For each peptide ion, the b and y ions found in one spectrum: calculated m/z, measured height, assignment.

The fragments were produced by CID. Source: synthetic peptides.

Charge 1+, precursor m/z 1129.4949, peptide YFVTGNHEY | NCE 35
410.207 = 40 "b(3)"
448.183 = 160 "y(3)"
511.255 = 30 "b(4)"
562.226 = 40 "y(4)"
619.247 = 120 "y(5)"
682.320 = 20 "b(6)"
720.295 = 420 "y(6)"
819.378 = 709 "b(7)"
948.421 = 999 "b(8)"
966.432 = 100 "y(8)"

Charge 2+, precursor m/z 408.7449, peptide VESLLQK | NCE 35
147.113 = 20 "y(1)"
229.118 = 440 "b(2)"
275.171 = 30 "y(2)"
316.150 = 30 "b(3)"
388.255 = 50 "y(3)"
501.340 = 30 "y(4)"
542.318 = 20 "b(5)"
588.372 = 999 "y(5)"
670.377 = 30 "b(6)"
717.414 = 110 "y(6)"

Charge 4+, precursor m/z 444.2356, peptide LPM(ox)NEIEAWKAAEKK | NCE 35
287.504 = 10 "y(7)+++"
354.198 = 20 "y(9)+++"
358.180 = 30 "b(3)"
391.892 = 40 "y(10)+++"
430.753 = 20 "y(7)++"
466.272 = 310 "y(8)++"
472.222 = 20 "b(4)"
521.933 = 190 "y(13)+++"
530.793 = 999 "y(9)++"
554.284 = 120 "y(14)+++"
587.335 = 40 "y(10)++"
601.265 = 240 "b(5)"
714.349 = 40 "b(6)"
843.392 = 10 "b(7)"

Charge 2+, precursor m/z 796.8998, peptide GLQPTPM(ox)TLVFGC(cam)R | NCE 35
299.171 = 90 "b(3)"
335.150 = 20 "y(2)"
392.171 = 80 "y(3)"
396.224 = 20 "b(4)"
497.272 = 70 "b(5)"
500.241 = 10 "y(8)++"
539.240 = 210 "y(4)"
548.768 = 110 "y(9)++"
594.325 = 10 "b(6)"
599.291 = 20 "y(10)++"
638.308 = 200 "y(5)"
647.818 = 999 "y(11)++"
711.847 = 569 "y(12)++"
741.360 = 80 "b(7)"
751.392 = 40 "y(6)"
768.389 = 50 "y(13)++"
852.440 = 70 "y(7)"
955.492 = 30 "b(9)"
1054.560 = 120 "b(10)"
1096.528 = 240 "y(9)"
1197.575 = 20 "y(10)"
1201.629 = 60 "b(11)"
1258.650 = 10 "b(12)"
1294.628 = 779 "y(11)"
1418.681 = 30 "b(13)"

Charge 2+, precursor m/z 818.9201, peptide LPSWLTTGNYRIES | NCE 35
298.176 = 30 "b(3)"
348.177 = 30 "y(3)"
484.255 = 170 "b(4)"
504.278 = 110 "y(4)"
520.754 = 40 "y(9)++"
577.296 = 10 "y(10)++"
597.340 = 130 "b(5)"
645.336 = 130 "b(11)++"
667.341 = 120 "y(5)"
670.336 = 60 "y(11)++"
698.387 = 50 "b(6)"
701.878 = 160 "b(12)++"
713.852 = 80 "y(12)++"
762.378 = 490 "y(13)++"
766.399 = 699 "b(13)++"
781.384 = 200 "y(6)"
799.435 = 40 "b(7)"
838.405 = 440 "y(7)"
939.453 = 440 "y(8)"
970.499 = 30 "b(9)"
1040.501 = 999 "y(9)"
1133.563 = 30 "b(10)"
1153.585 = 460 "y(10)"
1289.664 = 70 "b(11)"
1339.664 = 110 "y(11)"
1402.748 = 50 "b(12)"
1426.696 = 150 "y(12)"
1523.749 = 10 "y(13)"

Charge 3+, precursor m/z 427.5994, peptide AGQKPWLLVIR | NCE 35
129.066 = 70 "b(2)"
175.119 = 20 "y(1)"
194.139 = 40 "y(3)++"
250.681 = 360 "y(4)++"
257.124 = 40 "b(3)"
288.203 = 380 "y(2)"
307.223 = 80 "y(5)++"
334.679 = 70 "b(6)++"
385.219 = 110 "b(4)"
387.271 = 909 "y(3)"
391.221 = 420 "b(7)++"
447.763 = 250 "b(8)++"
448.789 = 170 "y(7)++"
497.298 = 190 "b(9)++"
500.355 = 999 "y(4)"
512.837 = 100 "y(8)++"
576.866 = 370 "y(9)++"
605.377 = 220 "y(10)++"
613.440 = 60 "y(5)"
668.352 = 150 "b(6)"
781.436 = 350 "b(7)"
894.520 = 50 "b(8)"
896.572 = 10 "y(7)"

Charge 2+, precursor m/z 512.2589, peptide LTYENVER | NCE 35
175.119 = 40 "y(1)"
215.139 = 260 "b(2)"
304.162 = 110 "y(2)"
378.202 = 20 "b(3)"
403.230 = 70 "y(3)"
405.193 = 440 "y(6)++"
455.717 = 70 "y(7)++"
517.273 = 110 "y(4)"
621.288 = 20 "b(5)"
646.315 = 250 "y(5)"
720.356 = 30 "b(6)"
809.379 = 999 "y(6)"
849.399 = 20 "b(7)"
910.427 = 90 "y(7)"

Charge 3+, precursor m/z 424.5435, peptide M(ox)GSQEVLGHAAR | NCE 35
205.064 = 235 "b(2)"
227.630 = 176 "y(4)++"
256.140 = 353 "y(5)++"
312.682 = 999 "y(6)++"
317.193 = 176 "y(3)"
362.217 = 353 "y(7)++"
454.252 = 118 "y(4)"
490.767 = 235 "y(9)++"
511.274 = 411 "y(5)"
534.283 = 353 "y(10)++"
549.197 = 118 "b(5)"
562.794 = 705 "y(11)++"
624.358 = 176 "y(6)"
648.266 = 118 "b(6)"

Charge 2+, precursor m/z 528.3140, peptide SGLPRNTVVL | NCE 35
231.170 = 220 "y(2)"
258.145 = 40 "b(3)"
399.745 = 100 "y(7)++"
413.233 = 130 "b(8)++"
456.287 = 20 "y(8)++"
462.767 = 999 "b(9)++"
511.299 = 40 "b(5)"
726.389 = 20 "b(7)"
798.483 = 130 "y(7)"
825.458 = 529 "b(8)"
924.526 = 90 "b(9)"

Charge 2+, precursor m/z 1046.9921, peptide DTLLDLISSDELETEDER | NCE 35
304.162 = 30 "y(2)"
419.188 = 80 "y(3)"
443.250 = 40 "b(4)"
548.231 = 80 "y(4)"
558.277 = 50 "b(5)"
649.279 = 320 "y(5)"
655.273 = 20 "y(11)++"
671.361 = 200 "b(6)"
768.357 = 30 "y(13)++"
778.321 = 300 "y(6)"
784.445 = 430 "b(7)"
871.477 = 170 "b(8)"
882.413 = 330 "y(15)++"
891.405 = 190 "y(7)"
938.955 = 20 "y(16)++"
958.509 = 40 "b(9)"
1020.448 = 140 "y(8)"
1073.536 = 30 "b(10)"
1135.475 = 250 "y(9)"
1202.579 = 150 "b(11)"
1222.507 = 370 "y(10)"
1309.539 = 999 "y(11)"
1315.663 = 230 "b(12)"
1422.623 = 220 "y(12)"
1444.705 = 270 "b(13)"
1535.707 = 60 "y(13)"
1545.753 = 70 "b(14)"
1650.734 = 100 "y(14)"
1674.796 = 70 "b(15)"
1763.818 = 10 "y(15)"
1789.823 = 30 "b(16)"
1918.865 = 30 "b(17)"